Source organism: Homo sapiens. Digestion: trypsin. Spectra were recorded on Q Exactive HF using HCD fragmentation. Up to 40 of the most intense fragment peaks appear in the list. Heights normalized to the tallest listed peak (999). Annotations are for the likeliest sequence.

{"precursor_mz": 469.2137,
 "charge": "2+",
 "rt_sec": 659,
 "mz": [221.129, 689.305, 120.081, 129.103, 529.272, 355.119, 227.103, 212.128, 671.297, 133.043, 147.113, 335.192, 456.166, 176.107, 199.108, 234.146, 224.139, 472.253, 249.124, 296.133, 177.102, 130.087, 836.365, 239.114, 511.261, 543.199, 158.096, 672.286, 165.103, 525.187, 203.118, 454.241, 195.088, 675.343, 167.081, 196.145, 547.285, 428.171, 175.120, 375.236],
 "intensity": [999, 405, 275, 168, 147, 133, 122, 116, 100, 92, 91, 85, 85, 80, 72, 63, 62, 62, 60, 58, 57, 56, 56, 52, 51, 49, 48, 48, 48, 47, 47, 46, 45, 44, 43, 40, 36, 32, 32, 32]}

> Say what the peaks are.
| m/z | ion |
|---|---|
| 147.113 | y1 |
| 234.146 | y2 |
| 335.192 | y3 |
| 472.253 | y4 |
| 529.272 | y5 |
| 689.305 | y6 |
| 836.365 | y7 |
| 249.124 | b2 |
| 129.103 | y1-H2O |
| 130.087 | y1-NH3 |
| 454.241 | y4-H2O |
| 511.261 | y5-H2O |
| 671.297 | y6-H2O |
| 221.129 | a2 |
| 195.088 | internal-GH |
| 239.114 | internal-HT |
| 355.119 | internal-C[Carbamidomethyl]GH |
| 456.166 | internal-C[Carbamidomethyl]GHT |
| 120.081 | imm. F |
| 133.043 | imm. C(cam) |

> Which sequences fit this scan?
TFC[Carbamidomethyl]GHTSK
Confidence: 99%

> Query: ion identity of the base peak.
m/z 221.129 is assigned as a2, that is, the first 2 residues (TF), charge 1+, minus CO.

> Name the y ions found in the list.
y1, y2, y3, y4, y5, y6 and y7.

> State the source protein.
Complement C1q subcomponent subunit C (C1QC, P02747), residues 191 to 198.